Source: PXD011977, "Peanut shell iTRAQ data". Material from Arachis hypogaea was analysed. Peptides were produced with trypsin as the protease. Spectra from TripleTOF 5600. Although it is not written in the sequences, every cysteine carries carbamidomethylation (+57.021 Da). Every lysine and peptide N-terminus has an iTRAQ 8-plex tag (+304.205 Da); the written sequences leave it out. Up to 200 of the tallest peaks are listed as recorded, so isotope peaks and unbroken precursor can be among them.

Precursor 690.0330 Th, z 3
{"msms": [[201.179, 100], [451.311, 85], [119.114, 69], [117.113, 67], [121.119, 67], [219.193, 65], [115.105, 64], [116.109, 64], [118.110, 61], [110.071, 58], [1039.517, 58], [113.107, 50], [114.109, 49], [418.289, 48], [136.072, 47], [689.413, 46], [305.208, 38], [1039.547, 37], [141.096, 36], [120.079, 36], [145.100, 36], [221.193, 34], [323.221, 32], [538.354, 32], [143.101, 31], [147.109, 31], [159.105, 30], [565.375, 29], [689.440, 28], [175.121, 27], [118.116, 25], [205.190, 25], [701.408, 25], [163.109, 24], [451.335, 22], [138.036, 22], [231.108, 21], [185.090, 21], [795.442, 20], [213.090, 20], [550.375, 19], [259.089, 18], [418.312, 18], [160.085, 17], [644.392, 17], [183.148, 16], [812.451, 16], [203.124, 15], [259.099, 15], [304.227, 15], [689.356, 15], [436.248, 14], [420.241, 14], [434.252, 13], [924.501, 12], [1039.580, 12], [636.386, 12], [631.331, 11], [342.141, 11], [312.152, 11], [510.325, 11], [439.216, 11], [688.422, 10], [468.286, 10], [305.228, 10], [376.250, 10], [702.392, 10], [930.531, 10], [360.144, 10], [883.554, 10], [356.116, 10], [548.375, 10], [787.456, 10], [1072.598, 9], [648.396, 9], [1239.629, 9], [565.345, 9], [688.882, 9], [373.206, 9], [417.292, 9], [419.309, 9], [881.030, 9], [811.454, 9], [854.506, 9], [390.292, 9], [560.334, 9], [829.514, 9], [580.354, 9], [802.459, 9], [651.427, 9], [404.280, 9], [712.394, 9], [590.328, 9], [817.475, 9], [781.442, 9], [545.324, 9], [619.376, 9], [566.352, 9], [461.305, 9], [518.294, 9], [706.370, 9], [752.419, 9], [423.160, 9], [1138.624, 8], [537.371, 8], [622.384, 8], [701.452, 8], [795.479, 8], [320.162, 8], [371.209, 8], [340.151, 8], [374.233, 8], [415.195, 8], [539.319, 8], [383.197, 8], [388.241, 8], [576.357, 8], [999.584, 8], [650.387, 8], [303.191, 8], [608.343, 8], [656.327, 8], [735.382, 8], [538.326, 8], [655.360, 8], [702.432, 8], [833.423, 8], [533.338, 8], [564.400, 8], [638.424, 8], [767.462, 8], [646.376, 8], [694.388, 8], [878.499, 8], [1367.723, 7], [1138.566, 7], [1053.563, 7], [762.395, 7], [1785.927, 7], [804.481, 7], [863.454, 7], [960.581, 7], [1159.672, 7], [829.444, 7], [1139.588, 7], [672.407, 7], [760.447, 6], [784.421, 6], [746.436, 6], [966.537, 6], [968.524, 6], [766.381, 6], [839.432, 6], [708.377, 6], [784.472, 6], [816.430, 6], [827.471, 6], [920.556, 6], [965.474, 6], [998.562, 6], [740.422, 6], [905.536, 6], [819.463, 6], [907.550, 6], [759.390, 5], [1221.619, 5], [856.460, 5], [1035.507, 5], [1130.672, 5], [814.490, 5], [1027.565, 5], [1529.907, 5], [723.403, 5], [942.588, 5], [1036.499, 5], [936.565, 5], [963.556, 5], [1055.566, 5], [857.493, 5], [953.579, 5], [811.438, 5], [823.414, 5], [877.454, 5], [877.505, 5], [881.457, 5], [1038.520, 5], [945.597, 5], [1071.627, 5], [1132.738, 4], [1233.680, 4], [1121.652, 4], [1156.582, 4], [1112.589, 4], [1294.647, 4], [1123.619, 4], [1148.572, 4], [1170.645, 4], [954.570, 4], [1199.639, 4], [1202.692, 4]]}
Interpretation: LFTEEDVTQYSK, confident, 99%
Mass error: -10.3 ppm
Share of listed intensity explained: 34%
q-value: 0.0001
Protein: MaoC-like domain-containing protein (Ahy_B07g088384, A0A444YEC6)
Protein's organism: Arachis hypogaea
Order not fixed by the main ion series: T3-E4
Fragment matches: y1 451.31; y2 538.35; y3 701.41; y5 930.53; b1 418.29; b2 565.38; b4 795.44; b5 924.50; b6 1039.52; b7 1138.57; b8 1239.63; y4-H2O 811.45; y4-NH3 812.45; b3-H2O 648.40; b8-H2O 1221.62; a1 390.29; a2 537.37; a3 638.42; Y immonium 136.07; whole tag 305.21; tag reporter 113.11; tag reporter 114.11; tag reporter 115.11; tag reporter 116.11; tag reporter 117.11; tag reporter 118.11; tag reporter 118.12; tag reporter 119.11; tag reporter 121.12